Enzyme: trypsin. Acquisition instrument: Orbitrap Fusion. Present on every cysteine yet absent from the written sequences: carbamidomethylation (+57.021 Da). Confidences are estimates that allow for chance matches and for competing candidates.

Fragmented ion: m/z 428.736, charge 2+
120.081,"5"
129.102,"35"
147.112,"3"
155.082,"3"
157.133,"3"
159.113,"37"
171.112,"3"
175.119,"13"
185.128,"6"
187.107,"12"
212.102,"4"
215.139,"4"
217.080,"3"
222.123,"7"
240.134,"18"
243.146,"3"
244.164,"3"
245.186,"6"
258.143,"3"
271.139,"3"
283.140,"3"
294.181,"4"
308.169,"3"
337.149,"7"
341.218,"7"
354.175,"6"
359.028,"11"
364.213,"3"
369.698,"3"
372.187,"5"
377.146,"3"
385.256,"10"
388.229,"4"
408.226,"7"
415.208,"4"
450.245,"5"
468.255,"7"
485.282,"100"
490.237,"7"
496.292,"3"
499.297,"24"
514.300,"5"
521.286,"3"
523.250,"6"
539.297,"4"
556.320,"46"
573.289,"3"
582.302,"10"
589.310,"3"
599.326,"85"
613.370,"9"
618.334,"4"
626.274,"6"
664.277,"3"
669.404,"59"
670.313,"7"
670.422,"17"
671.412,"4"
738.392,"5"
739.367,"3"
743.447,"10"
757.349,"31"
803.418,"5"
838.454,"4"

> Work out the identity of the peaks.
y1 175.119
y3 388.229
y4 485.282
y4++ 243.146
y5 599.326
y6++ 364.213
b2 258.143
b3 372.187
y4-NH3 468.255
y5-NH3 582.302
b2-H2O 240.134
b3-H2O 354.175
b5-H2O++ 283.140

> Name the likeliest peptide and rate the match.
#1 EKNPNVR: 98%